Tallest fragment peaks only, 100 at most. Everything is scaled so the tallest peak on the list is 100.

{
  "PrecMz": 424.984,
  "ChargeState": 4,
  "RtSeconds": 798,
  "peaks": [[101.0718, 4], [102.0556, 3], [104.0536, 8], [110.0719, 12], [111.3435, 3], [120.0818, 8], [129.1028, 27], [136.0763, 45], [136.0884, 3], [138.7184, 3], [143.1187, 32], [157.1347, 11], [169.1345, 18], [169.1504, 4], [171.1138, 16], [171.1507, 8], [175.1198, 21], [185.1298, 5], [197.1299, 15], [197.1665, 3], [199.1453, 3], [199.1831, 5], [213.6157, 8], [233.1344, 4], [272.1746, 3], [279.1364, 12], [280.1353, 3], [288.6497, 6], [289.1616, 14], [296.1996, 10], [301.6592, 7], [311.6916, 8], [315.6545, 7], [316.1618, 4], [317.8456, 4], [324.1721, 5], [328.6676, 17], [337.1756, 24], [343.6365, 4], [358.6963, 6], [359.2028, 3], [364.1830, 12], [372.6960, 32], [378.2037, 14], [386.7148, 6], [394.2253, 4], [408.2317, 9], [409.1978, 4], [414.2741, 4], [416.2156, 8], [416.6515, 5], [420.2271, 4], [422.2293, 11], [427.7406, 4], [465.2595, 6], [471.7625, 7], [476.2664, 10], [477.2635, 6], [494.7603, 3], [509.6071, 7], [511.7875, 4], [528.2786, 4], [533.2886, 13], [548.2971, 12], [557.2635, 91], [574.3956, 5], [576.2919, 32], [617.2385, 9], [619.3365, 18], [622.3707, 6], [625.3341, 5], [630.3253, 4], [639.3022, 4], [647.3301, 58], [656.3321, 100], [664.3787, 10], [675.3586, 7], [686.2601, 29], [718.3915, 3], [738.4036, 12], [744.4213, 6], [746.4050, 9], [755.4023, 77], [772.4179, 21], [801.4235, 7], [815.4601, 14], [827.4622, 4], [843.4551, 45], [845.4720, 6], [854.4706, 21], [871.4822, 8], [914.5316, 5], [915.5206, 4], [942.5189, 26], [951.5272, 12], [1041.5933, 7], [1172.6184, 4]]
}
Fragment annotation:
- 175.12: y1+ +R
- 289.16: y2+ +N
- 213.62: y3++ +H
- 557.26: y4+ +M
- 279.14: y4++
- 656.33: y5+ +V
- 328.67: y5++
- 755.40: y6+ +V
- 378.20: y6++
- 854.47: y7+ +V
- 427.74: y7++
- 951.53: y8+ +P
- 476.27: y8++
- 317.85: y8+++
- 511.79: y9++ +A
- 509.61: y13+++
- 533.29: y14+++ +A
- 171.11: b2+ +VA
- 675.36: b6+
- 746.41: b7+ +A
- 843.46: b8+ +P
- 422.23: b8++
- 942.52: b9+ +V
- 471.76: b9++
- 1041.59: b10+ +V
- 409.20: y3-NH3+
- 639.30: y5-NH3+
- 143.12: a2+
- 815.46: a8+
- 914.53: a9+
- 169.13: PV-CO internal
- 171.15: VV-CO internal
- 197.13: PV internal
- 199.15: VV internal
- 296.20: PVV internal
- 101.07: Q immonium
- 104.05: M immonium
- 110.07: H immonium
- 136.08: Y immonium
Peptide call: VAGRYQAPVVVMHNR
Estimated confidence: high, 99%
Modified residues: none
Molecular formula: C74H121N25O19S
Backbone bonds with an ion: 11 of 14
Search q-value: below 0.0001
From protein: Dihydropteroate synthase (DEACI_0549, A0A8S0Y1S9)

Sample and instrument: Taxon: Acididesulfobacillus acetoxydans. The sample: strain: DSM 29876; material: cells; medium: anoxic basal medium with glycerol and yeast extract; time: mid-exponential phase; treatment: sulfate as electron acceptor (20 mM sulfate). The sample was digested using trypsin. For these measurements the instrument was Orbitrap Exploris 480 and fragmentation was done by HCD.